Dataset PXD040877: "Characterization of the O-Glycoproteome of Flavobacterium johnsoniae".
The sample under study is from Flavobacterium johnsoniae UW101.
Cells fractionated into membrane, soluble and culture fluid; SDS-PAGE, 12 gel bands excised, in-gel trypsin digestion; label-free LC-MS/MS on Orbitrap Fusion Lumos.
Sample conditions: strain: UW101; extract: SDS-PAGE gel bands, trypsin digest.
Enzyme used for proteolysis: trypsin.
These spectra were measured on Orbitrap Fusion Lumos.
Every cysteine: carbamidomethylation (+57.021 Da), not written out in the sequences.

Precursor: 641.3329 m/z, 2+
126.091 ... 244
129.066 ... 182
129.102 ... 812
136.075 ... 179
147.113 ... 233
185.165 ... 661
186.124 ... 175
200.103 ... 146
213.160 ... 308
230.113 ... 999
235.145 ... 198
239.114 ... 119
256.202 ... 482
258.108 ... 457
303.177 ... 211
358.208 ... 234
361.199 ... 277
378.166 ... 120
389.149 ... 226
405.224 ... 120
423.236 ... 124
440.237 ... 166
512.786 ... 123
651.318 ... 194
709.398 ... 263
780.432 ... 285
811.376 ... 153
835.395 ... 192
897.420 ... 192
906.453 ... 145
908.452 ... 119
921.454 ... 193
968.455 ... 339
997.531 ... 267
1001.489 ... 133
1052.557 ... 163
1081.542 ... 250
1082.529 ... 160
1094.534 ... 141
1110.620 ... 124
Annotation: 230.11 [y2], 258.11 [b3], 780.43 [y7], 709.40 [y6], 358.21 [y3], 389.15 [b4], 129.07 [b2], 1052.56 [b10], 811.38 [b8], 906.45 [b9-H2O], 423.24 [int(IAHT)], 512.79 [y9++]
Assignment: GAEMIAHTIKPN [secure, 99%]
Modifications: none
Elemental formula: C55H92N16O17S
Calculated mass: 1280.6547 Da
Explained intensity: 33%
Bond coverage: 8 of 11
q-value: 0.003
Protein: Peptidase M42 family protein (Fjoh_2736, A5FGB4)
Residues: 223-234
Protein's organism: Flavobacterium johnsoniae
Measured neutral mass: 1280.651 Da